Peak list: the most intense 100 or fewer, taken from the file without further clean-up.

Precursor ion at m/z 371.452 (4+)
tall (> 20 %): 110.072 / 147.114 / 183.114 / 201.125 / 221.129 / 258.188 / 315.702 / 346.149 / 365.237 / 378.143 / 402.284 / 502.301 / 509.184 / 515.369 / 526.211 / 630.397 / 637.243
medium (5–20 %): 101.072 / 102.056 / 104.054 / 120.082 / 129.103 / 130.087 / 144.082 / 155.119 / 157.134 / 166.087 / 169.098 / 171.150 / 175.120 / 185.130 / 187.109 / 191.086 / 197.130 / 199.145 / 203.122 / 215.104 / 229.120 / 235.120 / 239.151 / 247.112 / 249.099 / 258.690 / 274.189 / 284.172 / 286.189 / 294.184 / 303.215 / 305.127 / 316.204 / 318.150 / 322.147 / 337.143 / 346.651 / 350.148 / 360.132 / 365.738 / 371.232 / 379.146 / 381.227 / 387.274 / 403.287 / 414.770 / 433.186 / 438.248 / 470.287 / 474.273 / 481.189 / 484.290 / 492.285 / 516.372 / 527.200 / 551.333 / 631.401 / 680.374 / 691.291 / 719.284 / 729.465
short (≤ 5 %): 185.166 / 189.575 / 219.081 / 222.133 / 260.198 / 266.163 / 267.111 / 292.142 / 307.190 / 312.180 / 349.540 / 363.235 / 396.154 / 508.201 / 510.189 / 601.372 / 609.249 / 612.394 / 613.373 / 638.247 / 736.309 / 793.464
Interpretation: EEHMQVVDLVRK
How sure: 98%
Runners-up: none close
Mods: none
Formula: C63H107N19O20S
Bonds covered: 9 of 11
Protein match: Na(+)/H(+) exchange regulatory cofactor NHE-RF3 (PDZK1, Q5T2W1)
Residues: 66-77
Assignments: [(101.072, "Q immonium"), (102.056, "a1"), (104.054, "M immonium"), (110.072, "H immonium"), (129.103, "y1-H2O"), (130.087, "y1-NH3"), (147.114, "y1"), (171.150, "VV-CO internal"), (187.109, "VD-CO internal"), (189.575, "b3-H2O++"), (199.145, "VV internal"), (201.125, "DL-CO internal"), (215.104, "VD internal"), (229.120, "DL internal"), (249.099, "EH-H2O internal"), (258.188, "y4++"), (258.690, "y4++ isotope"), (267.111, "EH internal"), (286.189, "y2-NH3"), (303.215, "y2"), (307.190, "y5-NH3++"), (315.702, "y5++"), (316.204, "y5++ isotope"), (365.237, "y6++"), (365.738, "y6++ isotope"), (378.143, "b3-H2O"), (379.146, "b3-H2O isotope"), (396.154, "b3"), (402.284, "y3"), (403.287, "y3 isotope"), (414.770, "y7++"), (470.287, "y8-NH3++"), (484.290, "DLVR internal"), (509.184, "b4-H2O"), (510.189, "b4-H2O isotope"), (515.369, "y4"), (516.372, "y4 isotope"), (526.211, "EHMQ internal"), (527.200, "b4"), (613.373, "y5-NH3"), (630.397, "y5"), (631.401, "y5 isotope"), (637.243, "b5-H2O"), (638.247, "b5-H2O isotope"), (729.465, "y6"), (736.309, "b6-H2O")]

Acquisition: The biological material was derived from Homo sapiens. Recorded for this sample: method: Q Exactive, LC-MS/MS. The peptides result from digestion with trypsin. Fragmentation = HCD.